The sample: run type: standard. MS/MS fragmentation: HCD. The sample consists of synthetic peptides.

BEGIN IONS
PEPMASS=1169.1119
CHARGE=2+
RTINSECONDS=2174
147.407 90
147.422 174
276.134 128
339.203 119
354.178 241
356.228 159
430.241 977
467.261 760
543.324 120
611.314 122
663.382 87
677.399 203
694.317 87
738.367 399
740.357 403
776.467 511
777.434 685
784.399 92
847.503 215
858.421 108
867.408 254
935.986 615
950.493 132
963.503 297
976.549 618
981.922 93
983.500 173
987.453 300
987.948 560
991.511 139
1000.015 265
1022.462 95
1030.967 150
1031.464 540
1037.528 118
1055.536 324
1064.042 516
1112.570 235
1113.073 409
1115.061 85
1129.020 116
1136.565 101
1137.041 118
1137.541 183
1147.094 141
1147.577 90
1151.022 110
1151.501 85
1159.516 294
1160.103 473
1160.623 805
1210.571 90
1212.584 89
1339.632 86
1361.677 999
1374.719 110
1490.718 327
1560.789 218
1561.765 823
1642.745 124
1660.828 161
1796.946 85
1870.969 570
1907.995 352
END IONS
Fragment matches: 339.203: b3, 354.178: internal-PQQ, 430.241: y4, 467.261: b4, 543.324: y5, 663.382: internal-PQQPLV, 677.399: b6, 776.467: b7, 777.434: y7, 847.503: b8, 935.986: y18++, 963.503: y9, 976.549: b9, 991.511: y19-NH3++, 1000.015: y19++, 1055.536: y20-NH3++, 1064.042: y20++, 1112.570: y21++, 1113.073: y21++ 13C, 1160.103: parent-H2O++, 1361.677: y13, 1374.719: b13, 1490.718: y14, 1560.789: b15, 1561.765: y15, 1660.828: y16, 1870.969: y18, 1907.995: b18
Proposed peptide: LPQQPLVAEPTAEGEPHLPTGR
Probability correct: 99%
Modified residues: none
Molecular formula: C103H165N29O33
Monoisotopic mass: 2336.2125 Da
Precursor mass error: -1.4 ppm
Bonds covered: 12 of 21
Observed mass: 2336.209 Da